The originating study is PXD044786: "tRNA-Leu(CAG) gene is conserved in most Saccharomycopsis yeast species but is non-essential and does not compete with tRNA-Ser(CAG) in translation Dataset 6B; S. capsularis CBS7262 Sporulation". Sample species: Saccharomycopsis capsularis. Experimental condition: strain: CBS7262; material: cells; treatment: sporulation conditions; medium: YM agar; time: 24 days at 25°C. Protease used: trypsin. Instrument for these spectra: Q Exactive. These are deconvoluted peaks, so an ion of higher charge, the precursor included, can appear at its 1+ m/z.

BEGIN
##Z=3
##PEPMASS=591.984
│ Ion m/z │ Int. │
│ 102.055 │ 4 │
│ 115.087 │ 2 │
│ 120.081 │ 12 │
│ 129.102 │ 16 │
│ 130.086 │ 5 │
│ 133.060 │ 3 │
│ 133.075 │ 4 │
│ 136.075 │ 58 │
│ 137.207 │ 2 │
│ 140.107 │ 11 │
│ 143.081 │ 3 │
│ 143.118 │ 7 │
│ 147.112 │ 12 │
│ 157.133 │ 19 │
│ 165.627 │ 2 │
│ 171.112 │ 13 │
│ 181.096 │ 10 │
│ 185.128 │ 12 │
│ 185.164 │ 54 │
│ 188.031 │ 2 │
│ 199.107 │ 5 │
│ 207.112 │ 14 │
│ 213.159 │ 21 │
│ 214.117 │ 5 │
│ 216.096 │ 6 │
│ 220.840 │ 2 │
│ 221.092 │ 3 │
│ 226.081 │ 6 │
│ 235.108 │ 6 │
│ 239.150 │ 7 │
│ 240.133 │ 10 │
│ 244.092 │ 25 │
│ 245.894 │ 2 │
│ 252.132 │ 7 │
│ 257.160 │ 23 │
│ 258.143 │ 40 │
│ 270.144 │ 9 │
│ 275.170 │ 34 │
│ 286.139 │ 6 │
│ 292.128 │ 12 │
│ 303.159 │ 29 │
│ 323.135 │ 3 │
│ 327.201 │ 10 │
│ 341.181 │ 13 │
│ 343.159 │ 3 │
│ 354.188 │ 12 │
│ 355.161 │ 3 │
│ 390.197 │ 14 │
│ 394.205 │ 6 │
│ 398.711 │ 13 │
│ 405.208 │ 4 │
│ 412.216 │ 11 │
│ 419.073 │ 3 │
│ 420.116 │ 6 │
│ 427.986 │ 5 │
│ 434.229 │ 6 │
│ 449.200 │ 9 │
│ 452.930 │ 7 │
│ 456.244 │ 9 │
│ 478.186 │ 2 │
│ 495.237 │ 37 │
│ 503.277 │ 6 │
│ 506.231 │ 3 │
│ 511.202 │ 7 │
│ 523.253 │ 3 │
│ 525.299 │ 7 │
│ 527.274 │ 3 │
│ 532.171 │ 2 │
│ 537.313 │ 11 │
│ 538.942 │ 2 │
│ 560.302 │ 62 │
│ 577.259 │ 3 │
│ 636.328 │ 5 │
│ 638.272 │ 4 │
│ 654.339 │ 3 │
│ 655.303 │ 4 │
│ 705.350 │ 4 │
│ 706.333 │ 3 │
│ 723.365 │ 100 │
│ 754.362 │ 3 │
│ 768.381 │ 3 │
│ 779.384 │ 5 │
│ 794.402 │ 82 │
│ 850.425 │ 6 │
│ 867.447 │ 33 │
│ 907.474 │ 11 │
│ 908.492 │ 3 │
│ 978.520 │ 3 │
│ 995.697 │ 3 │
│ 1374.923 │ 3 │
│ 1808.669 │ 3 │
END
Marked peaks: 102.055 imm(E), 115.087 AA-CO internal, 129.102 y1-H2O, 130.086 y1-NH3, 136.075 imm(Y), 143.081 AA internal, 143.118 GL-CO internal, 147.112 y1, 157.133 AI-CO internal, 171.112 GL internal, 181.096 PT-H2O internal, 185.128 AI internal, 185.164 a2, 199.107 PT internal, 207.112 AY-CO internal, 213.159 b2, 214.117 VN internal, 216.096 NE-CO internal, 221.092 YG internal, 226.081 NE-H2O internal, 235.108 AY internal, 244.092 NE internal, 252.132 PTA-H2O internal, 257.160 y2-H2O, 258.143 y2-NH3, 270.144 PTA internal, 275.170 y2, 286.139 GLD internal, 292.128 AYG internal, 327.201 b3, 341.181 PTAA internal, 343.159 VNE internal, 390.197 y3, 405.208 IAYG internal, 412.216 PTAAA internal, 449.200 YGLD internal, 456.244 b4, 503.277 y4, 525.299 PTAAAI internal, 560.302 y5, 636.328 b6-H2O, 654.339 b6, 705.350 y6-H2O, 706.333 y6-NH3, 723.365 y6, 779.384 b8-NH3, 794.402 y7, 850.425 b9-NH3, 867.447 b9, 978.520 y9
Possible peptides:
  IVNEPTAAAIAYGLDQK, probability 99%
PTMs: none
Formula: C79H128N20O26
Explained intensity: 76%
Bonds covered: 13 of 16
Protein match: Endoplasmic reticulum chaperone BIP (DASC09_044940, A0AAV5QRU0)
Residues: 213-229
Residues whose order the peaks leave open: I1-V2, P5-T6